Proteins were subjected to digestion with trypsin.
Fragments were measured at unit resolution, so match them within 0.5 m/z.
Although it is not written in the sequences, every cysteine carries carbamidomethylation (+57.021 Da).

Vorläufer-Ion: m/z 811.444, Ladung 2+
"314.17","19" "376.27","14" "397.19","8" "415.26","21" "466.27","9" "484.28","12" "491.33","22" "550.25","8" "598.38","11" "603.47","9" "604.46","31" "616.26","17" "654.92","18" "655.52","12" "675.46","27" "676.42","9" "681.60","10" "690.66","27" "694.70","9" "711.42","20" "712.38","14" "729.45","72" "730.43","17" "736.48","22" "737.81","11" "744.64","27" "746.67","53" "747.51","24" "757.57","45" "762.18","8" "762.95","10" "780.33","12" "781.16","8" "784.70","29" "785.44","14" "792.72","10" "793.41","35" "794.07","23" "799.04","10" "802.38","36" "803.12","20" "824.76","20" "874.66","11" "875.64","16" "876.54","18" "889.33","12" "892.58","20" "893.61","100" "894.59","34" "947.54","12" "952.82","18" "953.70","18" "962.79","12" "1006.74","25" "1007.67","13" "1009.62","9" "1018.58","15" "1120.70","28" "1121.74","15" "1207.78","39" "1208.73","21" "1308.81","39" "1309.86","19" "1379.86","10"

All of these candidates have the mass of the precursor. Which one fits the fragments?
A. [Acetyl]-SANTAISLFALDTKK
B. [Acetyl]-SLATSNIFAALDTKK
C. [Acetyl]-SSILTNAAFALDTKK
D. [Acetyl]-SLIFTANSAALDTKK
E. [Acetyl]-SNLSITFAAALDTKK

Best fit: B
Matching the b and y ions to the spectrum gives 9 for A, 20 for B, 9 for C, 10 for D and 8 for E.

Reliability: almost certain
Explained peaks: 314.17: b3 | 376.27: y3 | 415.26: b4 | 484.28: b5-H2O | 491.33: y4 | 598.38: b6-H2O | 604.46: y5 | 616.26: b6 | 654.92: y12²⁺ | 675.46: y6 | 676.42: y6 M+1 | 690.66: y13²⁺ | 711.42: b7-H2O | 729.45: b7 | 730.43: b7 M+1 | 746.67: y7 | 747.51: y7 M+1 | 802.38: precursor-H2O²⁺ | 876.54: b8 | 893.61: y8 | 894.59: y8 M+1 | 947.54: b9 | 1006.74: y9 | 1007.67: y9 M+1 | 1018.58: b10 | 1120.70: y10 | 1121.74: y10 M+1 | 1207.78: y11 | 1208.73: y11 M+1 | 1308.81: y12 | 1309.86: y12 M+1 | 1379.86: y13